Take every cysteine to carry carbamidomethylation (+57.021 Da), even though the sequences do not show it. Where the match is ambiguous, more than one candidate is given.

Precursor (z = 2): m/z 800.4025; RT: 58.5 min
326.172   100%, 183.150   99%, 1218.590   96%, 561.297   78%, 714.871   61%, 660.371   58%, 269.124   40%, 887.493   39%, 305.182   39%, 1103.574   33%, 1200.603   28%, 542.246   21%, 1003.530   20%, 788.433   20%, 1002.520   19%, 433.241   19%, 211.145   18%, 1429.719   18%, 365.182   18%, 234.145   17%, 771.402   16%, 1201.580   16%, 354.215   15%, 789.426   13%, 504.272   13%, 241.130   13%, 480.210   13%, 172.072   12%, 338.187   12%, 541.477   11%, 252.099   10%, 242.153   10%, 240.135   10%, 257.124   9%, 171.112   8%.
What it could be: {"GNPLDTDVQVGAQASK": "99%"}
PTMs: none
Formula: C66H110N20O26
Theoretical neutral mass: 1598.7900 Da
Cleavages seen: 13 of 15
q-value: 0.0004
Observed mass: 1598.790 Da
Order not shown by the fragments: G1-N2, S15-K16
Assigned peaks:
m/z 234.145: y2
m/z 305.182: y3
m/z 433.241: y4
m/z 504.272: y5
m/z 561.297: y6
m/z 660.371: y7
m/z 788.433: y8
m/z 887.493: y9
m/z 1002.520: y10
m/z 1103.574: y11
m/z 1218.590: y12
m/z 714.871: y14^2
m/z 172.072: b2
m/z 269.124: b3
m/z 771.402: y8-NH3
m/z 1200.603: y12-H2O
m/z 1201.580: y12-NH3
m/z 252.099: b3-NH3
m/z 365.182: b4-NH3
m/z 480.210: b5-NH3
m/z 241.130: a3
m/z 183.150: internal PL-CO
m/z 211.145: internal PL
m/z 257.124: internal GAQ
m/z 326.172: internal PLD
m/z 542.246: internal PLDTD
m/z 1003.530: y10 isotope

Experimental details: Proteins were proteolysed with trypsin. Data acquired on Q Exactive.